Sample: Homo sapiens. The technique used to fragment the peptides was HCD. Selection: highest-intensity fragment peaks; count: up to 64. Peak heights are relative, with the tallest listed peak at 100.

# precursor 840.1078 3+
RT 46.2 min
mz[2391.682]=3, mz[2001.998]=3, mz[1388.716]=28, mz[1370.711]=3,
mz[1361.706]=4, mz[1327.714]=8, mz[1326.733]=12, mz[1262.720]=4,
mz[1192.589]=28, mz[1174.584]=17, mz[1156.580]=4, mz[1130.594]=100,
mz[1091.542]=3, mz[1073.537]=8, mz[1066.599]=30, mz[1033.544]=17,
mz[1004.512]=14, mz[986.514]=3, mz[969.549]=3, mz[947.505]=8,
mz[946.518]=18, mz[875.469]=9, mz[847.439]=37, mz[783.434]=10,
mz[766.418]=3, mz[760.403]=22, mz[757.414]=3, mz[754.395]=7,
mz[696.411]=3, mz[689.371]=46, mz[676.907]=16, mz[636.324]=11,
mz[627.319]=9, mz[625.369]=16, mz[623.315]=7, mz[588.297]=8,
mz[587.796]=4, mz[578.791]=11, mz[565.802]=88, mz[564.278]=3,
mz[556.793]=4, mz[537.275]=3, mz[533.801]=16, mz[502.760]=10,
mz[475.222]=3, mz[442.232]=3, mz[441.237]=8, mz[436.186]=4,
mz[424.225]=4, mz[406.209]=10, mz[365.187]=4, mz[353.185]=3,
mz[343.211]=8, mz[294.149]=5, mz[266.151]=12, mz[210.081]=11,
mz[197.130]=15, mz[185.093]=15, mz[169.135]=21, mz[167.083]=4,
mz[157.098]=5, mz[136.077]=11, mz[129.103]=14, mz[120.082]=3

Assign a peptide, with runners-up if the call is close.
  GSSGFKPTLESTPVPSVSAPNIAM[Oxidation]K (firm)

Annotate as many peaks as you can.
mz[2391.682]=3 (n/a), mz[2001.998]=3 (n/a), mz[1388.716]=28 (b(14)), mz[1370.711]=3 (b(14)-H2O),
mz[1361.706]=4 (n/a), mz[1327.714]=8 (n/a), mz[1326.733]=12 (y(13)), mz[1262.720]=4 (y(13)-CH4SO),
mz[1192.589]=28 (b(12)), mz[1174.584]=17 (b(12)-H2O), mz[1156.580]=4 (n/a), mz[1130.594]=100 (y(11)),
mz[1091.542]=3 (b(11)), mz[1073.537]=8 (b(11)-H2O), mz[1066.599]=30 (y(11)-CH4SO), mz[1033.544]=17 (y(10)),
mz[1004.512]=14 (b(10)), mz[986.514]=3 (b(10)-H2O), mz[969.549]=3 (y(10)-CH4SO), mz[947.505]=8 (n/a),
mz[946.518]=18 (y(9)), mz[875.469]=9 (b(9)), mz[847.439]=37 (y(8)), mz[783.434]=10 (n/a),
mz[766.418]=3 (n/a), mz[760.403]=22 (y(7)), mz[757.414]=3 (n/a), mz[754.395]=7 (n/a),
mz[696.411]=3 (y(7)-CH4SO), mz[689.371]=46 (y(6)), mz[676.907]=16 (n/a), mz[636.324]=11 (b(13)-H2O 2+),
mz[627.319]=9 (n/a), mz[625.369]=16 (y(6)-CH4SO), mz[623.315]=7 (n/a), mz[588.297]=8 (n/a),
mz[587.796]=4 (b(12)-H2O 2+), mz[578.791]=11 (n/a), mz[565.802]=88 (y(11) 2+), mz[564.278]=3 (b(6)),
mz[556.793]=4 (y(11)-H2O 2+), mz[537.275]=3 (b(11)-H2O 2+), mz[533.801]=16 (y(11)-CH4SO 2+), mz[502.760]=10 (b(10) 2+),
mz[475.222]=3 (n/a), mz[442.232]=3 (int. PSVSA), mz[441.237]=8 (int. PTLE), mz[436.186]=4 (b(5)),
mz[424.225]=4 (y(8) 2+), mz[406.209]=10 (n/a), mz[365.187]=4 (y(3)), mz[353.185]=3 (n/a),
mz[343.211]=8 (n/a), mz[294.149]=5 (y(2)), mz[266.151]=12 (n/a), mz[210.081]=11 (n/a),
mz[197.130]=15 (int. PV), mz[185.093]=15 (int. PS), mz[169.135]=21 (int. PV-CO), mz[167.083]=4 (int. PS-H2O),
mz[157.098]=5 (int. PS-CO), mz[136.077]=11 (n/a), mz[129.103]=14 (y(1)-H2O), mz[120.082]=3 (imm. F)

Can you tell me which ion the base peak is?
Identity of m/z 1130.594: y(11) - the last 11 residues (PSVSAPNIAMK), charge 1+.

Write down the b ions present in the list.
b5, b6, b9, b10, b11, b12 and b14.

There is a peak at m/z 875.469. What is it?
At m/z 875.469 the ion is b(9), which denotes the first 9 residues (GSSGFKPTL), charge 1+.